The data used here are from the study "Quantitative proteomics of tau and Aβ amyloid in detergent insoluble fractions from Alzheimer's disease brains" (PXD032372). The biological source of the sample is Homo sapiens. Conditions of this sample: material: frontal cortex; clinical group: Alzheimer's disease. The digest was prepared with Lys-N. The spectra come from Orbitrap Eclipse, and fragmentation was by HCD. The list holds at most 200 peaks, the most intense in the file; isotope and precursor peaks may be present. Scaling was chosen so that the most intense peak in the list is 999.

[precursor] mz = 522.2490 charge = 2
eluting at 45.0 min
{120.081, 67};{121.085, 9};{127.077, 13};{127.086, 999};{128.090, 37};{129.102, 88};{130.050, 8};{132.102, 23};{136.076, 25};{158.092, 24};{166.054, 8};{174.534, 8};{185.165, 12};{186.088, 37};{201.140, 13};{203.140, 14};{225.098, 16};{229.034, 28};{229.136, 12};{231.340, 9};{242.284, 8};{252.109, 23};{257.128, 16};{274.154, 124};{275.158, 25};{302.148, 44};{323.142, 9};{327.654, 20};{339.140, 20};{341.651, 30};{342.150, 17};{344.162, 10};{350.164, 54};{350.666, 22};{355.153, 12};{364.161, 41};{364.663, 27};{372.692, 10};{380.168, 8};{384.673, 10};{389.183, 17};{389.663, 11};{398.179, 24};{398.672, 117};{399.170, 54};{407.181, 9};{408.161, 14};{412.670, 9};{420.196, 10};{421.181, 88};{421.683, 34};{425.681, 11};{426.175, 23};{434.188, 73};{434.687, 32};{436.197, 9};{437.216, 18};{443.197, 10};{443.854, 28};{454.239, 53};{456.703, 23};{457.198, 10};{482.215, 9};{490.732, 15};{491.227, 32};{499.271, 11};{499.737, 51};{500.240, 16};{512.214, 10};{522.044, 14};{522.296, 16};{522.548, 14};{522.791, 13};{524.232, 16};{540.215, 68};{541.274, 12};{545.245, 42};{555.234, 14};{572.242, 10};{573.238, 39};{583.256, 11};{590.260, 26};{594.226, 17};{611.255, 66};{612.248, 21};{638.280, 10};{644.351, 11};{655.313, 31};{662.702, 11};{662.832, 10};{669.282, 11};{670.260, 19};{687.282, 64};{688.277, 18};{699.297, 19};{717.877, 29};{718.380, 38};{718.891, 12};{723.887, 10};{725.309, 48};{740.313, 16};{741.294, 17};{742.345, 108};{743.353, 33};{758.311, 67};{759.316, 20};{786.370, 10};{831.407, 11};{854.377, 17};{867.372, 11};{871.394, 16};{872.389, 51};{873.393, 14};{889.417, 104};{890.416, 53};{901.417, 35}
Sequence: [+57.0215]-PFSNSHNAL (highly likely, 85%)
Calculated mass: 1042.4832 Da | Mass error: +0.2 ppm | Share of listed intensity explained: 57% | Bonds covered: 8 of 8 | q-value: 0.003 | Observed mass: 1042.483 Da | Stretches of unproven order: none
Explained peaks: [(120.081, "Imm-F"), (121.085, "Imm-F iso1"), (127.086, "a1"), (128.090, "a1 iso1"), (132.102, "y1"), (158.092, "NA-28 internal"), (186.088, "NA internal"), (203.140, "y2"), (225.098, "SH internal"), (252.109, "HN internal"), (274.154, "a2"), (275.158, "a2 iso1"), (302.148, "b2"), (339.140, "NSH internal"), (355.153, "b6-18(2+)"), (364.161, "b6(2+)"), (364.663, "b6(2+) iso1"), (389.183, "b3"), (412.670, "b7-17(2+)"), (421.181, "b7(2+)"), (421.683, "b7(2+) iso1"), (426.175, "SNSH internal"), (437.216, "y4-17"), (454.239, "y4"), (456.703, "b8(2+)"), (541.274, "y5"), (572.242, "b5-18"), (573.238, "b5-17"), (590.260, "b5"), (638.280, "y6-17"), (655.313, "y6"), (725.309, "y7-17"), (742.345, "y7"), (743.353, "y7 iso1"), (871.394, "y8-18"), (872.389, "y8-17"), (873.393, "y8-17 iso1"), (889.417, "y8"), (890.416, "y8 iso1")]